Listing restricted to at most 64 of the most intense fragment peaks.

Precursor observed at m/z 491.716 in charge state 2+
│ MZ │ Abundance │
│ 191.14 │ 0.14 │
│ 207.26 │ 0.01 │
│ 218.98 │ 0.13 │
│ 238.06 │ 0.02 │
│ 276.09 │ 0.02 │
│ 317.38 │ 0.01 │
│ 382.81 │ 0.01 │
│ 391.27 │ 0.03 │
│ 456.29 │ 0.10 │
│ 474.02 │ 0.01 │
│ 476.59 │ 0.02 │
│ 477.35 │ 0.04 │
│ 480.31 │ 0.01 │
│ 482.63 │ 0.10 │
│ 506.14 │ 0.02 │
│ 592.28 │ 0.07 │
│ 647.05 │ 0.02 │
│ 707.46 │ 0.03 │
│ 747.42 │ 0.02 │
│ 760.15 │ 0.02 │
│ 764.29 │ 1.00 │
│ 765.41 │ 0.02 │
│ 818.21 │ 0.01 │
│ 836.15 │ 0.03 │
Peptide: AFGDDGC(cam)LK
Posterior probability: 99%
Modifications: carbamidomethylation on C7
Formula: C41H63N11O15S
Calculated mass: 981.4226 Da
Share of listed intensity explained: 92%
Precursor neutral mass: 981.417 Da
Residues whose order the peaks leave open: G6-L8
Ion assignments: 477.35 y(4), 592.28 y(5), 707.46 y(6), 764.29 y(7), 456.29 y(8)++, 218.98 b(2), 391.27 b(4), 506.14 b(5), 836.15 b(8), 747.42 y(7)-NH3, 191.14 a(2), 482.63 parent-H2O++, 765.41 y(7) 13C

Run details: Origin (species): Oryza sativa. Experimental condition: material: undifferentiated cultured cells; extract: tryptic digest; fraction: IEF fraction 1. The proteins had been digested by trypsin. The instrument in this experiment was LTQ Orbitrap. Fragments were measured at unit resolution, so match them within 0.5 m/z.